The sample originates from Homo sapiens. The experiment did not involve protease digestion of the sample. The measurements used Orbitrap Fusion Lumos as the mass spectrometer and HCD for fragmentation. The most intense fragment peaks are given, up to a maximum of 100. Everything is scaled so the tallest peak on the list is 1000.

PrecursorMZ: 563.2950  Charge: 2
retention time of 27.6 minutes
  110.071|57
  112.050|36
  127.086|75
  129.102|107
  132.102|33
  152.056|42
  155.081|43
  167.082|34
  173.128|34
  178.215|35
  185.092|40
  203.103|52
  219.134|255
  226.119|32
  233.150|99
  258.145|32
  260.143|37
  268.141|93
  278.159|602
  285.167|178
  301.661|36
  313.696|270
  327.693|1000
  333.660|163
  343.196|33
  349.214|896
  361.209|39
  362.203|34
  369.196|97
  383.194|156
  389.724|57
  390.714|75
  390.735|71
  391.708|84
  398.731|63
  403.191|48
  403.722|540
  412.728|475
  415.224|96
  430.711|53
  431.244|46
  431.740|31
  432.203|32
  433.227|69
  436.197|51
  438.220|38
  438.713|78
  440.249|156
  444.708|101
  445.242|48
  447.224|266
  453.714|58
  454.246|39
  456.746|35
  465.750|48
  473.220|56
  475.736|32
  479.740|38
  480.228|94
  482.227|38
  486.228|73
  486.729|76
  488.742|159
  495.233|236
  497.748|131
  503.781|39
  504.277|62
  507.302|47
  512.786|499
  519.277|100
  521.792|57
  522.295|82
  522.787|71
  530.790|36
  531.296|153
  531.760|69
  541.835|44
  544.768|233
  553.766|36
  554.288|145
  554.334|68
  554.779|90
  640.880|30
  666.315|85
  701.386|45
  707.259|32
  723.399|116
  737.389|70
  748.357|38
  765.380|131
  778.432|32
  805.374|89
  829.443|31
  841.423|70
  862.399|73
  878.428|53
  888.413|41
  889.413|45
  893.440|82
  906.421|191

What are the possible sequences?
QRPHM[Oxidation]VQTL
Confidence: 99%

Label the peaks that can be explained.
110.07 = Imm-H; 132.10 = y1; 233.15 = y2; 260.14 = b4(2+); 268.14 = b2-NH3; 285.17 = b2; 333.66 = b5(2+); 343.20 = y3-H2O; 361.21 = y3; 383.19 = b6(2+); 438.22 = b7-H2O(2+); 438.71 = b7-NH3(2+); 447.22 = b7(2+); 488.74 = b8-H2O(2+); 497.75 = b8(2+); 519.28 = b4; 531.30 = parent-CH4SO(2+); 554.29 = parent-H2O(2+); 554.78 = parent-NH3(2+); 666.32 = b5; 701.39 = b6-CH4SO; 737.39 = a6; 748.36 = b6-NH3; 765.38 = b6; 829.44 = b7-CH4SO; 841.42 = y7; 893.44 = b7